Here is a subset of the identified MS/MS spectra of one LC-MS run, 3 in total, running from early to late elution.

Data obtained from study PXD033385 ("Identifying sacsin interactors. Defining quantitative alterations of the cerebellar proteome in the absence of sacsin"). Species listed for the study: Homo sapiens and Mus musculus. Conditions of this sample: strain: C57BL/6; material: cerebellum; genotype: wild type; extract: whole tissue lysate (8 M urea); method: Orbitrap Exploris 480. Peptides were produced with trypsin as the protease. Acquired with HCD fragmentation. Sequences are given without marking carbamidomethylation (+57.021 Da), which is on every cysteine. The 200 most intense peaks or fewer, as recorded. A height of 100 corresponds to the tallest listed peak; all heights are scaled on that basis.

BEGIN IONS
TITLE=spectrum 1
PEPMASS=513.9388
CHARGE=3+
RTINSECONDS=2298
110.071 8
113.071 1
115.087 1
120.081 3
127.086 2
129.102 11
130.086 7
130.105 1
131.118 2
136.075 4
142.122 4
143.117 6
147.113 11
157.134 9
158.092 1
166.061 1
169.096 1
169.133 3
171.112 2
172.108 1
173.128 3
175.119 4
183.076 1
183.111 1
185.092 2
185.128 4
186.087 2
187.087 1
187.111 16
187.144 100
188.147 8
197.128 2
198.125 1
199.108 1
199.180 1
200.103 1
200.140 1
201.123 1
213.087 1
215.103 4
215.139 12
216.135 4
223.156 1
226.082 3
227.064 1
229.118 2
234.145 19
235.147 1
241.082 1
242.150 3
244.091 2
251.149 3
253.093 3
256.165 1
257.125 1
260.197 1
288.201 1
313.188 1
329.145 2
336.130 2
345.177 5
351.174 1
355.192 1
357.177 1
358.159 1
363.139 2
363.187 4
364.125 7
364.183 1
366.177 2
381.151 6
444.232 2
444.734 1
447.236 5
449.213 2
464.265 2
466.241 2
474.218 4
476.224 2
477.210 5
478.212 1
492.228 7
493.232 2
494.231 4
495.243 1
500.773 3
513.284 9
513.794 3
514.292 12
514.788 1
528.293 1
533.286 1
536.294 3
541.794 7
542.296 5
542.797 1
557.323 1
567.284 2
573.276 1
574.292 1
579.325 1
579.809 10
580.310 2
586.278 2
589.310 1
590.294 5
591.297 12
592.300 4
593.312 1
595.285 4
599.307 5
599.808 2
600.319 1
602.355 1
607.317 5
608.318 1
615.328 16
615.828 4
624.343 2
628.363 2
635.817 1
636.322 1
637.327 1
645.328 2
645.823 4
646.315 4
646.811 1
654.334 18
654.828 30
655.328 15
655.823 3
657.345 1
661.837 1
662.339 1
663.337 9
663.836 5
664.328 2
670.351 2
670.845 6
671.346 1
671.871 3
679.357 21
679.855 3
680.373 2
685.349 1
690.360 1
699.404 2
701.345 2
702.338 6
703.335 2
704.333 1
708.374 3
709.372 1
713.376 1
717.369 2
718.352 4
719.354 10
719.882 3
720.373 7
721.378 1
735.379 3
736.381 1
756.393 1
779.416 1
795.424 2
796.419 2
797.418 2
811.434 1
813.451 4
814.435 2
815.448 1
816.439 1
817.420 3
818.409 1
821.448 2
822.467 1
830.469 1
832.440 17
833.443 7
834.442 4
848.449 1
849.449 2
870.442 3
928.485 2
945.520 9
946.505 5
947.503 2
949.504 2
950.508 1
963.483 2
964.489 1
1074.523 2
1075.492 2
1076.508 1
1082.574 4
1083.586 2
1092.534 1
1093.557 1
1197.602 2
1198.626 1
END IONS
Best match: TIQDHLLQVEESK, probability 0.99
Modified residues: none
Order not fixed by the main ion series: none
Annotated peaks: [(147.113, "y1"), (234.145, "y2"), (363.187, "y3"), (492.228, "y4"), (591.297, "y5"), (719.354, "y6"), (832.440, "y7"), (945.520, "y8"), (1082.574, "y9"), (541.794, "y9 2+"), (1197.602, "y10"), (599.307, "y10 2+"), (663.337, "y11 2+"), (719.882, "y12 2+"), (215.139, "b2"), (595.285, "b5"), (708.374, "b6"), (821.448, "b7"), (949.504, "b8"), (589.310, "b10 2+"), (129.102, "y1-H2O"), (130.086, "y1-NH3"), (216.135, "y2-H2O"), (345.177, "y3-H2O"), (474.218, "y4-H2O"), (701.345, "y6-H2O"), (702.338, "y6-NH3"), (351.174, "y6-H2O 2+"), (814.435, "y7-H2O"), (928.485, "y8-NH3"), (464.265, "y8-H2O 2+"), (533.286, "y9-NH3 2+"), (590.294, "y10-H2O 2+"), (654.334, "y11-H2O 2+"), (654.828, "y11-NH3 2+"), (197.128, "b2-H2O"), (690.360, "b6-H2O"), (645.328, "b11-NH3 2+"), (187.144, "a2"), (567.284, "a5"), (680.373, "a6"), (201.123, "int. VE-CO"), (223.156, "int. HL-CO"), (229.118, "int. VE"), (242.150, "int. IQ"), (244.091, "int. QD"), (251.149, "int. HL"), (253.093, "int. DH"), (357.177, "int. IQD"), (358.159, "int. VEE"), (366.177, "int. DHL"), (381.151, "int. QDH"), (494.231, "int. IQDH"), (110.071, "imm(H)"), (130.105, "y1-H2O iso1"), (188.147, "a2 iso1"), (235.147, "y2 iso1"), (493.232, "y4 iso1"), (542.296, "y9 2+ iso1"), (542.797, "y9 2+ iso2"), (592.300, "y5 iso1"), (599.808, "y10 2+ iso1"), (655.328, "y11-NH3 2+ iso1"), (655.823, "y11-NH3 2+ iso2"), (663.836, "y11 2+ iso1"), (709.372, "b6 iso1"), (833.443, "y7 iso1"), (834.442, "y7 iso2"), (950.508, "b8 iso1"), (1083.586, "y9 iso1")]

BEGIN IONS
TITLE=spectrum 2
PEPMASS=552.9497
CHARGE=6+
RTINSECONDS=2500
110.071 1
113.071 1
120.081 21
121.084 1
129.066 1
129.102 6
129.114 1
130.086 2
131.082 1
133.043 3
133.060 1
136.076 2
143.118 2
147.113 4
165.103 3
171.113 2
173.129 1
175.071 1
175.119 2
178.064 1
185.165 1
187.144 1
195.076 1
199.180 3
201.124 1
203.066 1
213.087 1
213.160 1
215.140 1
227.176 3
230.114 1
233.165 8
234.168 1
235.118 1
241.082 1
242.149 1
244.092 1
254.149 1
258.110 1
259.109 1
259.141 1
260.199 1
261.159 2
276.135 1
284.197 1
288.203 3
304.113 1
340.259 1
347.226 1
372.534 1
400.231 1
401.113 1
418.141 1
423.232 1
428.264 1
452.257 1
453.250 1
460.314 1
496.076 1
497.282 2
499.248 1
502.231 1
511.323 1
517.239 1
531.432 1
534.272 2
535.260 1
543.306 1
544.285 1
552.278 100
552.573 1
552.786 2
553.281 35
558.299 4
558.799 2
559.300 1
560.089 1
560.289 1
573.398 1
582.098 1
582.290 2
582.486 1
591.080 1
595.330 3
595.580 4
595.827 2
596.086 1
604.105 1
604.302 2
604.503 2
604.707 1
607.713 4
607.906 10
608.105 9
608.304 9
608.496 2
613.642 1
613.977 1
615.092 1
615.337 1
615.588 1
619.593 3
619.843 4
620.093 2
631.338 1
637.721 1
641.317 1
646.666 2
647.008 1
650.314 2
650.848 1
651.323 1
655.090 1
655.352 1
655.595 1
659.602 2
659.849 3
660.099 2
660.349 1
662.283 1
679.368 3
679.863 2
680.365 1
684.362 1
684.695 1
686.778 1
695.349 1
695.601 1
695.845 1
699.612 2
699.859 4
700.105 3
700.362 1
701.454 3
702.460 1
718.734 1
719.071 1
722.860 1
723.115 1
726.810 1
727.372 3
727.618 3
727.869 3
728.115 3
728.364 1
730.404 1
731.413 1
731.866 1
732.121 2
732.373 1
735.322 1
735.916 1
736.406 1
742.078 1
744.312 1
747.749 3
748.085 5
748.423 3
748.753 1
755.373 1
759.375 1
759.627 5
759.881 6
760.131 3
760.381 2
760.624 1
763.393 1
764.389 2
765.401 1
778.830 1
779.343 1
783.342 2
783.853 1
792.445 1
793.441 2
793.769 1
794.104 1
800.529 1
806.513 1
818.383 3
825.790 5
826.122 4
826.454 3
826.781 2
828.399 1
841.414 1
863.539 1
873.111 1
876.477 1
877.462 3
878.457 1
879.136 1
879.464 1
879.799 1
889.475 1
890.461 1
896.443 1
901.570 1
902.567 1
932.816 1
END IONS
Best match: LFQECCPHSTDRVVLIGGKPDRVVECIK, probability 0.90
Modified residues: only the fixed ones
Order not fixed by the main ion series: L1-F2, Q3-C5, T10-V14, G18-K19, P20-D21, R22-C26
Annotated peaks: [(147.113, "y1"), (260.199, "y2"), (452.257, "y7 2+"), (558.299, "y9 2+"), (372.534, "y9 3+"), (650.848, "y11 2+"), (679.368, "y12 2+"), (453.250, "y12 3+"), (735.916, "y13 2+"), (792.445, "y14 2+"), (718.734, "y19 3+"), (747.749, "y20 3+"), (793.441, "y21 3+"), (825.790, "y22 3+"), (879.136, "y23 3+"), (261.159, "b2"), (129.102, "y1-H2O"), (130.086, "y1-NH3"), (233.165, "a2"), (284.197, "int. LIG"), (418.141, "int. QEC"), (497.282, "int. KPDR"), (502.231, "int. VECI"), (110.071, "imm(H)"), (120.081, "imm(F)"), (129.114, "imm(R)"), (133.043, "imm(C(cam))"), (121.084, "imm(F) iso1"), (234.168, "a2 iso1"), (558.799, "y9 2+ iso1"), (559.300, "y9 2+ iso2"), (679.863, "y12 2+ iso1"), (680.365, "y12 2+ iso2"), (719.071, "y19 3+ iso1"), (748.085, "y20 3+ iso1"), (748.423, "y20 3+ iso2"), (748.753, "y20 3+ iso3"), (793.769, "y21 3+ iso1"), (794.104, "y21 3+ iso2"), (826.122, "y22 3+ iso1"), (826.454, "y22 3+ iso2"), (826.781, "y22 3+ iso3"), (879.464, "y23 3+ iso1"), (879.799, "y23 3+ iso2")]
Looks chimeric with: SDTVQLLTVK [z=2] - b2 203.066, b3 304.113, y3 347.226, y4 460.314, y5 573.398, y6 701.454, y7 800.529, y8 901.570

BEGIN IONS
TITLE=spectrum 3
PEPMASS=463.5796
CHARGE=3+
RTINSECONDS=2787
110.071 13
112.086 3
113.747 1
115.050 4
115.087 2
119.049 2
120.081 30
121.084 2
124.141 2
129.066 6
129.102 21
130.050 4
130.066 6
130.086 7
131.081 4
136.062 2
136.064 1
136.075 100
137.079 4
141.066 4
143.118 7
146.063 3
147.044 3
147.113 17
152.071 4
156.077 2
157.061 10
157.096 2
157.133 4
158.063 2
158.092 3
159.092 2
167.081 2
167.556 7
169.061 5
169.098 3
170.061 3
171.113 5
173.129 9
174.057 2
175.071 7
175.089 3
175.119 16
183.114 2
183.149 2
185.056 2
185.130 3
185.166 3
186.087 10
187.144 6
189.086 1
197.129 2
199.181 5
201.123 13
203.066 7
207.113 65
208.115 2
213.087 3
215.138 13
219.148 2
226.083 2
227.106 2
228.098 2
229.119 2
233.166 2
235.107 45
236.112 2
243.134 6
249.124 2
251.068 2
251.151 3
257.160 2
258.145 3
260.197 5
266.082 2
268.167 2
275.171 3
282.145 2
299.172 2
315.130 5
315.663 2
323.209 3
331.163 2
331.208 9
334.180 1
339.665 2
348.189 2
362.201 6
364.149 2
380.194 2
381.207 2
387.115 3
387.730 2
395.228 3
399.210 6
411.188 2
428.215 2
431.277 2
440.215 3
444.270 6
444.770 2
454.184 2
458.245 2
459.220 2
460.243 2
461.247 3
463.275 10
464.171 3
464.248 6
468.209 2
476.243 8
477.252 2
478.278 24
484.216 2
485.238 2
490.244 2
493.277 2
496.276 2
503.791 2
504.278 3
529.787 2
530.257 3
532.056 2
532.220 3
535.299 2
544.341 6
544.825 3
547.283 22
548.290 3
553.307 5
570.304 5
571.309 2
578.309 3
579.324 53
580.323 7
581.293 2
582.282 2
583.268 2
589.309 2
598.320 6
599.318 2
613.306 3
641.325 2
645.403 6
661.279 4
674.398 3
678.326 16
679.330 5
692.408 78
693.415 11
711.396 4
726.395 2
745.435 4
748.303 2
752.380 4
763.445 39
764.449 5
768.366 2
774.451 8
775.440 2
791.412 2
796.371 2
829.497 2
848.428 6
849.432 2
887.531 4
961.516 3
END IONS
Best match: GQELIGLMANSQK, probability 0.90
Modified residues: none
Order not fixed by the main ion series: G1-Q2
Annotated peaks: [(147.113, "y1"), (275.171, "y2"), (362.201, "y3"), (476.243, "y4"), (547.283, "y5"), (678.326, "y6"), (339.665, "y6 2+"), (791.412, "y7"), (848.428, "y8"), (961.516, "y9"), (186.087, "b2"), (315.130, "b3"), (428.215, "b4"), (598.320, "b6"), (711.396, "b7"), (129.102, "y1-H2O"), (130.086, "y1-NH3"), (257.160, "y2-H2O"), (258.145, "y2-NH3"), (459.220, "y4-NH3"), (530.257, "y5-NH3"), (169.061, "b2-NH3"), (411.188, "b4-NH3"), (581.293, "b6-NH3"), (158.092, "a2"), (548.290, "y5 iso1"), (599.318, "b6 iso1"), (679.330, "y6 iso1"), (849.432, "y8 iso1")]